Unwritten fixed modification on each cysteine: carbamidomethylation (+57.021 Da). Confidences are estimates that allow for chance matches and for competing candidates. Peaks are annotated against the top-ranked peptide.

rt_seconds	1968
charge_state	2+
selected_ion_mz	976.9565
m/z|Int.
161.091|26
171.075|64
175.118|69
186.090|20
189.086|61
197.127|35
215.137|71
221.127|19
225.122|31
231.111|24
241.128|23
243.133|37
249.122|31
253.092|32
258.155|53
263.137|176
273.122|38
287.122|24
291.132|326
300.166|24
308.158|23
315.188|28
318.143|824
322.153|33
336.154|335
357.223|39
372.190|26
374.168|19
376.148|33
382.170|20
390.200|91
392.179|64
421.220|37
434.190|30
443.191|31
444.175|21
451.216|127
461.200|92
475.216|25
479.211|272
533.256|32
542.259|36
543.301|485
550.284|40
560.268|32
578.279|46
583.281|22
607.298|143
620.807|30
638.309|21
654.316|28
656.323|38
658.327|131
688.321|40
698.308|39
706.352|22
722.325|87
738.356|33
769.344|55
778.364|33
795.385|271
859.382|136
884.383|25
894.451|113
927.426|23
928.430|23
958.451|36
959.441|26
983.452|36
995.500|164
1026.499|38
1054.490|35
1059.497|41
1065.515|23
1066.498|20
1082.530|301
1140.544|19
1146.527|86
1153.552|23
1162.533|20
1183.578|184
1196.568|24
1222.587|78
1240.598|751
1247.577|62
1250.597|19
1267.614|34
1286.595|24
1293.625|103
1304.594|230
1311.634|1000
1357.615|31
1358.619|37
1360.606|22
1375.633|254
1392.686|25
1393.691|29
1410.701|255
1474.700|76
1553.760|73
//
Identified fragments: a2 (161.09) | b2-18 (171.08) | y1 (175.12) | b2 (189.09) | y2-64 (258.16) | a3 (308.16) | b3-18 (318.14) | y2 (322.15) | b3 (336.15) | y3-64 (357.22) | internal FE(+14.02)V-18 (372.19) | internal TFE(+14.02)-18 (374.17) | internal FE(+14.02)V (390.20) | internal TFE(+14.02) (392.18) | y3 (421.22) | a4 (451.22) | b4-18 (461.20) | b4 (479.21) | y4-64 (543.30) | a5 (550.28) | b5-18 (560.27) | b5 (578.28) | y4 (607.30) | y12-64^2+ (656.32) | y5-64 (658.33) | y12^2+ (688.32) | y5 (722.33) | y6-64 (795.39) | y6 (859.38) | y7-64 (894.45) | y7 (958.45) | y8-64 (995.50) | y8 (1059.50) | y9-64 (1082.53) | y9 (1146.53) | y10-64 (1183.58) | y11-64 (1240.60) | y10 (1247.58) | y11-18 (1286.60) | y11 (1304.59) | y12-64 (1311.63) | y12-18 (1357.62) | y12-17 (1358.62) | y12 (1375.63) | y13-64 (1410.70) | y13 (1474.70) | y14-64 (1553.76)
Best candidate: STFE(+14.02)VAGTSTVHDWVM(+15.99)R (confidence 0.90)
Chemical formula: C85H129N23O28S; Calculated mass: 1951.9098 Da; Precursor mass error: -5.8 ppm; Bonds covered: 15 of 16; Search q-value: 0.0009; Species: Flavobacterium johnsoniae

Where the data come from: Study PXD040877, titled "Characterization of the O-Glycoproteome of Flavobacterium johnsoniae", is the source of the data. Species sampled: Flavobacterium johnsoniae UW101. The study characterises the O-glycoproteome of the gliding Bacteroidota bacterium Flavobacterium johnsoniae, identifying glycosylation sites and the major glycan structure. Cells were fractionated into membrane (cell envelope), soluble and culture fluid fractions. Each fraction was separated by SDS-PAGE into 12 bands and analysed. Experimental condition: strain: UW101; material: soluble fraction; extract: SDS-PAGE gel bands, trypsin digest. Digestion enzyme: trypsin. MS used: Orbitrap Fusion Lumos.